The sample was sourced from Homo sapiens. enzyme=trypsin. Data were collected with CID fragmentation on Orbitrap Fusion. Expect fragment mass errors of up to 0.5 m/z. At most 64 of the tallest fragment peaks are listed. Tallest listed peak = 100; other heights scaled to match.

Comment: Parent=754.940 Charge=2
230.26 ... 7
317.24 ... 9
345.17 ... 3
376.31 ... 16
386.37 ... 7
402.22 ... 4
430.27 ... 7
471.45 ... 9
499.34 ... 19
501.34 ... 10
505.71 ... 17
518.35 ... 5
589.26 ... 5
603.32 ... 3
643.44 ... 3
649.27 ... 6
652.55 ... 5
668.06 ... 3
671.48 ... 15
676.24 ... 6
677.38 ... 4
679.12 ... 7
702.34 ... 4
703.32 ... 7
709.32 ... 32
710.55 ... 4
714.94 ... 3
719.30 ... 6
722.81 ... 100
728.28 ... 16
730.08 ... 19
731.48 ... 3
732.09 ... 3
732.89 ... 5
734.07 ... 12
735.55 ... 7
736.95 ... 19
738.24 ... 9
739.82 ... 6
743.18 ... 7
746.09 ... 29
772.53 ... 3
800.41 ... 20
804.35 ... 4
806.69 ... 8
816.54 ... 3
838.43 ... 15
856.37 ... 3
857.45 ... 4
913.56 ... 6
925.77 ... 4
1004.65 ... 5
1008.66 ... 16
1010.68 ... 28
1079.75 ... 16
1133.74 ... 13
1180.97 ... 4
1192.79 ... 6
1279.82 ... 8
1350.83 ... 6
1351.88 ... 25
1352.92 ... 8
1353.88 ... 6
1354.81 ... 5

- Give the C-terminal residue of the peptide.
  That is lysine (K).

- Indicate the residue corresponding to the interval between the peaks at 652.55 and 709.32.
  The gap is 56.77, which matches glycine (G), residue mass 57.02.

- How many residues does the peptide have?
  Residue count: 9.

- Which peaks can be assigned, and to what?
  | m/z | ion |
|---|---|
| 317.24 | b1 |
| 376.31 | y1 |
| 402.22 | a2 |
| 430.27 | b2 |
| 501.34 | b3 |
| 643.44 | a4 |
| 652.55 | y3 |
| 671.48 | b4 |
| 709.32 | y4 |
| 746.09 | prec-18^2 |
| 772.53 | a5 |
| 800.41 | b5 |
| 838.43 | y5 |
| 857.45 | b6 |
| 1004.65 | b7 |
| 1008.66 | y6 |
| 1079.75 | y7 |
| 1133.74 | b8 |
| 1192.79 | y8 |

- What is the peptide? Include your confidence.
  [+229.1629]-SIAK[+42.0106]EGFEK[+229.1629] 99%